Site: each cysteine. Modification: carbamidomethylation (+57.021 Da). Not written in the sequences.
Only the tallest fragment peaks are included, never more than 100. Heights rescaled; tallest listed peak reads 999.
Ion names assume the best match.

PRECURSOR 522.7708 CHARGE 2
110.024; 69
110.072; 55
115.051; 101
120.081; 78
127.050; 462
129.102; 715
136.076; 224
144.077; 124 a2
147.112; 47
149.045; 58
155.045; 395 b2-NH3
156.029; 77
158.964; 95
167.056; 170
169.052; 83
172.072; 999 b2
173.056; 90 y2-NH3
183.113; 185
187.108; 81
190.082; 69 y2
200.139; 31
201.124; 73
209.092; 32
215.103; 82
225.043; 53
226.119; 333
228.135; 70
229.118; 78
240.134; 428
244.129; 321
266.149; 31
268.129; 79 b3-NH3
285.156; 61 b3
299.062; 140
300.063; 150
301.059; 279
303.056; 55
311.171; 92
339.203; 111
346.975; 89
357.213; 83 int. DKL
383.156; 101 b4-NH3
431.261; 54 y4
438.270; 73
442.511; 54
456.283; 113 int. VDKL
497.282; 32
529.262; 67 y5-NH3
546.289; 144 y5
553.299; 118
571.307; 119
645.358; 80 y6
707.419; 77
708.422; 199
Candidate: GNLDVDKLNG
Confidence: high
Mods: none | Molecular formula: C43H73N13O17 | Calculated monoisotopic mass: 1043.5247 Da | Error: +2.2 ppm | Bond coverage: 6 of 9 | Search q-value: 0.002 | Residues the ladder does not order: G1-N2, K7-L8, N9-G10

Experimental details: The sample under study is from Rattus norvegicus. Recorded for this sample: method: nanoLC-MS/MS, data-dependent acquisition, label-free. Protease for the digest: trypsin.